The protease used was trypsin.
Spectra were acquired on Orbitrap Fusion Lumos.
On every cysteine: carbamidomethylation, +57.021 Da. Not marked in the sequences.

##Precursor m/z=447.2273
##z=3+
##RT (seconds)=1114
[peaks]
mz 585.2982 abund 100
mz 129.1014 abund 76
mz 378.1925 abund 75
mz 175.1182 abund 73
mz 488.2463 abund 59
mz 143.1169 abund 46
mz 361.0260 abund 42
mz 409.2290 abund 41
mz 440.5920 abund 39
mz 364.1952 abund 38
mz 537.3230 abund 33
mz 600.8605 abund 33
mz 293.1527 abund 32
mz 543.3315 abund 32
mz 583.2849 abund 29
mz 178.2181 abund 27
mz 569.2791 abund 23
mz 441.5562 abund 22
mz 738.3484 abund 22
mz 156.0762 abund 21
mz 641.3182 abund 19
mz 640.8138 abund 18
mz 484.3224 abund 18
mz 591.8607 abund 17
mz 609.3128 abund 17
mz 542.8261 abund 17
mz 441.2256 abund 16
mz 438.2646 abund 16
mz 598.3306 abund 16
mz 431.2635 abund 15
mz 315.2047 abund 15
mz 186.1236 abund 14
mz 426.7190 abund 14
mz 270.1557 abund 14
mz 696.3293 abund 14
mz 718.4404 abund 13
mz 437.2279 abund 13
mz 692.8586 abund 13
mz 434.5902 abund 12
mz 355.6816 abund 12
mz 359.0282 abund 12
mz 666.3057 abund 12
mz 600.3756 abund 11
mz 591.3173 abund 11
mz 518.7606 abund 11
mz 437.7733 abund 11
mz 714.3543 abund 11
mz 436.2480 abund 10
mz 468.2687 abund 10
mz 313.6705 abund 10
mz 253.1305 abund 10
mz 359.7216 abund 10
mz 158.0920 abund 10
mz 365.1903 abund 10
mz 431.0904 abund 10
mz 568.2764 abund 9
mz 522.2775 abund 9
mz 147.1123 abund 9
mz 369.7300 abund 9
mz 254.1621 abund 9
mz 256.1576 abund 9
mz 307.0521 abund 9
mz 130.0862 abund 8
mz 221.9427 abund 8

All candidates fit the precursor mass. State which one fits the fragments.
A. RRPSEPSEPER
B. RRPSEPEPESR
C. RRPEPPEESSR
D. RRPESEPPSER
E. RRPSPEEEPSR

D, namely RRPESEPPSER.

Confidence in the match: 0.99
Peak assignments:
m/z 175.1182: y1
m/z 488.2463: y4
m/z 585.2982: y5
m/z 293.1527: y5++
m/z 270.1557: b4++
m/z 313.6705: b5++
m/z 378.1925: b6++
m/z 426.7190: b7++
m/z 518.7606: b9++
m/z 583.2849: b10++
m/z 158.0920: y1-NH3
m/z 568.2764: y5-NH3
m/z 696.3293: y6-H2O
m/z 522.2775: b4-NH3
m/z 609.3128: b5-NH3
m/z 738.3484: b6-NH3
m/z 441.2256: precursor-H2O+++
m/z 441.5562: precursor-NH3+++